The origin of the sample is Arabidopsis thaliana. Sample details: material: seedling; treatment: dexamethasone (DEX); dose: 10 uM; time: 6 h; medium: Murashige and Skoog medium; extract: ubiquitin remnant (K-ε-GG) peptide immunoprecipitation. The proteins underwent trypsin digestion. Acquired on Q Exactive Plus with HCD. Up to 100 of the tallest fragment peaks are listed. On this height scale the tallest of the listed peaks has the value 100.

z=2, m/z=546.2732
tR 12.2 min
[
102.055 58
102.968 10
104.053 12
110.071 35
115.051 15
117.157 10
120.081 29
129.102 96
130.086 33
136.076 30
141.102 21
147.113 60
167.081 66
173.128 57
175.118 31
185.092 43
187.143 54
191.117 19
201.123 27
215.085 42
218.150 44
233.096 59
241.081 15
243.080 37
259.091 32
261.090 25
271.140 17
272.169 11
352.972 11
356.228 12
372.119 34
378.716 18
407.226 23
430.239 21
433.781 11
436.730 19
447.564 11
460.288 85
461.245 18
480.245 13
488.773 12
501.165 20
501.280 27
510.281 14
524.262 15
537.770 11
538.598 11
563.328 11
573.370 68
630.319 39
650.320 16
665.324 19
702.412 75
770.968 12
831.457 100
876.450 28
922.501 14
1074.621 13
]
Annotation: 102.055 = a1; 104.053 = imm M; 129.102 = y1-H2O; 130.086 = y1-NH3; 147.113 = y1; 201.123 = y2-NH3; 218.150 = y2; 233.096 = a2; 241.081 = int(EE-H2O); 243.080 = b2-H2O; 259.091 = int(EE); 261.090 = b2; 356.228 = int(LK[GG]); 372.119 = b3-H2O; 407.226 = y6-H2O 2+; 460.288 = y3; 501.165 = b4-H2O; 573.370 = y4; 702.412 = y5; 831.457 = y6
Candidates, best first:
  EMEELK[GG]AK (firm)
PTMs: a diglycine remnant of ubiquitin on K6; Elemental formula: C45H78N12O17S; Precursor mass error: -0.9 ppm; Explained intensity: 52%; Bonds covered: 6 of 7